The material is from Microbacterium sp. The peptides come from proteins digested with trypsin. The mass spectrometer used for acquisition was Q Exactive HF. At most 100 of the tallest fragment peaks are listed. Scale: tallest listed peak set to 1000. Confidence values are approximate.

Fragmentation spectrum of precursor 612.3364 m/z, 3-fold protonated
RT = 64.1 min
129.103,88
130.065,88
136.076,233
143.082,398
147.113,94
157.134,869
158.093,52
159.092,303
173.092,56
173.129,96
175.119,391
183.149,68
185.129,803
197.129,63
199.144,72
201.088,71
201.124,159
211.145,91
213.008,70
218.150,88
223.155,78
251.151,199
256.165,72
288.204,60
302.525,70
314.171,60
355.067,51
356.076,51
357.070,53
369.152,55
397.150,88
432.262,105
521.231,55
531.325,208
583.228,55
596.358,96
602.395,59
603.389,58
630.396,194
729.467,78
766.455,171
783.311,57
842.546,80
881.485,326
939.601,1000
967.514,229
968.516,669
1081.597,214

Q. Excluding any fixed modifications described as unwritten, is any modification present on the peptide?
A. None to report.

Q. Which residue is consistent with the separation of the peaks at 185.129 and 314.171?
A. The gap comes to 129.042. The residue that fits is glutamate (E), residue mass 129.043.

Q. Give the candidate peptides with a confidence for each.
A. IAEWSGDHPLVVVASVR 0.90

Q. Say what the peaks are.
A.
- a2, 157.134
- y1-NH3, 158.093
- immonium W, 159.092
- int. AE-CO, 173.092
- y1, 175.119
- int. PL-CO, 183.149
- b2, 185.129
- int. VV, 199.144
- int. AE, 201.088
- int. PL, 211.145
- b3, 314.171
- int. SGDH, 397.150
- y4, 432.262
- y5, 531.325
- y6, 630.396
- y7, 729.467
- y8, 842.546
- y9, 939.601

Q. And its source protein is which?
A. Transcription-repair-coupling factor (mfd, A0AAD3ZZ97, Microbacterium maritypicum), residues 113 to 129.

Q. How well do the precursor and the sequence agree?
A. +7.4 ppm, based on a calculated m/z of 612.3319.